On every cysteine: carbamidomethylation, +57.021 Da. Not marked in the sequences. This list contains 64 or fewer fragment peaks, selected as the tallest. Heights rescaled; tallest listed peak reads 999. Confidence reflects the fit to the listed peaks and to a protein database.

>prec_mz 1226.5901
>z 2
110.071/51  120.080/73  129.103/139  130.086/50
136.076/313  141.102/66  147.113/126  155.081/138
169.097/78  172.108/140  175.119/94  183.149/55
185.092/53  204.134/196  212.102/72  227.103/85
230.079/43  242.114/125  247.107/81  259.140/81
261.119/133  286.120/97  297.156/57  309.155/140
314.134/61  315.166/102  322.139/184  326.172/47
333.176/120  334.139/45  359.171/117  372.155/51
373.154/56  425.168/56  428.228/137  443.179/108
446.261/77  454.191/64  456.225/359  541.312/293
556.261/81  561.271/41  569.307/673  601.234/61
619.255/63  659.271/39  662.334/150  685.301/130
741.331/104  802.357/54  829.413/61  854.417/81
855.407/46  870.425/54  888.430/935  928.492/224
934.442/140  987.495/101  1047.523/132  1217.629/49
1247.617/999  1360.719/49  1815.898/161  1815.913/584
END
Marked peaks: {"y1 +K": 147.113, "y2 +G": 204.134, "y3 +E": 333.176, "y4 +L": 446.261, "y6 +SE": 662.334, "y8 +PE": 888.430, "y9 +V": 987.495, "y11 +PY": 1247.617, "y16": 1815.913, "y1-H2O": 129.103, "y1-NH3": 130.086, "y3-H2O": 315.166, "y8-H2O": 870.425, "b2-H2O": 247.107, "b3-H2O": 334.139, "b6-H2O": 619.255, "internal-PG": 155.081, "internal-SP": 185.092, "internal-PN": 212.102, "internal-PE": 227.103, "internal-SPG": 242.114, "internal-PGM": 286.120, "internal-PPN": 309.155, "internal-PES": 314.134, "internal-VPE": 326.172, "internal-PNF": 359.171, "internal-SPGM": 373.154, "internal-PESE": 443.179, "internal-PPNF": 456.225, "internal-PESEL": 556.261, "internal-PPNFI": 569.307, "internal-PESELE": 685.301, "immonium F": 120.080, "immonium Y": 136.076}
Ranked matches:
#1 YTSPGMPPNFIPYVPESELEGK (confidence 0.90)
Modified residues: none
Elemental formula: C113H166N24O35S
Intensity explained: 70%
Protein's organism: Spodoptera frugiperda
Neutral mass: 2451.166 Da

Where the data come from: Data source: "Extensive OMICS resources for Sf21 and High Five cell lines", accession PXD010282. The study covers Spodoptera frugiperda and Trichoplusia ni. Sample conditions: strain: Sf21; material: cells; extract: tryptic peptides, high pH reversed-phase prefractionated; method: MaxQuant Andromeda peak list, HCD FTMS. Protein cleavage by trypsin. Fragment peaks have been charge-reduced to 1+ wherever their charge could be determined.